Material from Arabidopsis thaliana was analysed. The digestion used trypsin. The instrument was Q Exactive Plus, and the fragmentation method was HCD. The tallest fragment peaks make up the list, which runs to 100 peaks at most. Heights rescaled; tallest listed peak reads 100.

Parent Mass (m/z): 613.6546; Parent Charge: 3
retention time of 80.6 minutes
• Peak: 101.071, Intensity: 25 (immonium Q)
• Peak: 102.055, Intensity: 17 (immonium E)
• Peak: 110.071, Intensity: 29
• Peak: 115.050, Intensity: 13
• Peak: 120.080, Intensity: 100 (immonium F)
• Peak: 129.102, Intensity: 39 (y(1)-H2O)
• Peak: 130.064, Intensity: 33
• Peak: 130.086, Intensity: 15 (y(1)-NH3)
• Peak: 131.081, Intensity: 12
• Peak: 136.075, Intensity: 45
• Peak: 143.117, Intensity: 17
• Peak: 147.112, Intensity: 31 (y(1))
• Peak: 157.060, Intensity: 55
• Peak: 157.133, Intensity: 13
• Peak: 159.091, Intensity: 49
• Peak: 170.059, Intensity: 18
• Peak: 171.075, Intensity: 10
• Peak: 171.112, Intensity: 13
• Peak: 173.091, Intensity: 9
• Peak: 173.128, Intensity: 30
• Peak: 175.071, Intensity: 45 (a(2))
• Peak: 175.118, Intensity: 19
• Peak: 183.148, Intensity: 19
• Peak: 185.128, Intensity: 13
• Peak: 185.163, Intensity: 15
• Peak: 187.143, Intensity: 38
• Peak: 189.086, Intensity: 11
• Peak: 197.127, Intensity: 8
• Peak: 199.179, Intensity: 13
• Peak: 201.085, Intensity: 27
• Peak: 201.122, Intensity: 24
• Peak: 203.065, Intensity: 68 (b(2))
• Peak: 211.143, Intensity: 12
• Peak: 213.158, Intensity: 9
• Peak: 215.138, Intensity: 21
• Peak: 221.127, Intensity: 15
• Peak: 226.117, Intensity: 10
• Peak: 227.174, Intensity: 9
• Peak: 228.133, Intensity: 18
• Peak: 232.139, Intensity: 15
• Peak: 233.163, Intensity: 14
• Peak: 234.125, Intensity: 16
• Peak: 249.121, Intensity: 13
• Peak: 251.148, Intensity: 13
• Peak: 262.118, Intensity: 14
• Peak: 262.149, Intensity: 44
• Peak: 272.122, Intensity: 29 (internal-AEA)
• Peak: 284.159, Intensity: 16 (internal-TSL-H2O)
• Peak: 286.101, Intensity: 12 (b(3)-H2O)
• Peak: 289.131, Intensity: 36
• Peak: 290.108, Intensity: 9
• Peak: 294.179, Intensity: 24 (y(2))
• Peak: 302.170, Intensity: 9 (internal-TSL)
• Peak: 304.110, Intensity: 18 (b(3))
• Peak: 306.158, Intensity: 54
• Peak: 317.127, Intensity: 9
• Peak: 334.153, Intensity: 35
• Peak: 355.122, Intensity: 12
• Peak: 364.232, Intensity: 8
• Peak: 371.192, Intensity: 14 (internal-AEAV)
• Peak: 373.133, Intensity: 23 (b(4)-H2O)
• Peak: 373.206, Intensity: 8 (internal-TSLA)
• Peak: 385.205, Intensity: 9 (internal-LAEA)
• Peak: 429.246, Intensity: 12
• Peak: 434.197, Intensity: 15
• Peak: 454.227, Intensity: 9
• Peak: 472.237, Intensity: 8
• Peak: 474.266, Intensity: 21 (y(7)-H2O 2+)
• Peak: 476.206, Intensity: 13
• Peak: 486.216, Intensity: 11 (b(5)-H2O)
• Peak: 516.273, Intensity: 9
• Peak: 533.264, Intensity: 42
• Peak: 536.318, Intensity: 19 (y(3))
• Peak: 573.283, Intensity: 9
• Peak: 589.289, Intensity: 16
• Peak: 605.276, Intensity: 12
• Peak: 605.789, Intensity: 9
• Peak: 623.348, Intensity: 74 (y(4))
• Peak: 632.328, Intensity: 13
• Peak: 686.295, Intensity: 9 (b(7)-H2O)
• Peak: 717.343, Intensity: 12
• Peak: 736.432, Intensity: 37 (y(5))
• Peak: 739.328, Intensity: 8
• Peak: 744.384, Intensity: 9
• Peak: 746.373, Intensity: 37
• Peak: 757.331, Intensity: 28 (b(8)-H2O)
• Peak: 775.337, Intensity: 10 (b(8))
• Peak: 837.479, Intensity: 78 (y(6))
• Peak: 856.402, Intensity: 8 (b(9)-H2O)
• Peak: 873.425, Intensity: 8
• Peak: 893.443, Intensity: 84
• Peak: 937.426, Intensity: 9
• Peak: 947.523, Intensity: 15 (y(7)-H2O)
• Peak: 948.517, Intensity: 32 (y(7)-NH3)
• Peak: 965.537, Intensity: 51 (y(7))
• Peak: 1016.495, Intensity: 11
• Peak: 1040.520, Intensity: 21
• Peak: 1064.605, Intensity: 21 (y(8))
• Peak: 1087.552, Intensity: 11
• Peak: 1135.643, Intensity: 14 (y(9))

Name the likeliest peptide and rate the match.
{"SDTSLAEAVQTLSK(+114.04)FK": 0.99}

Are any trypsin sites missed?
No missed cleavages.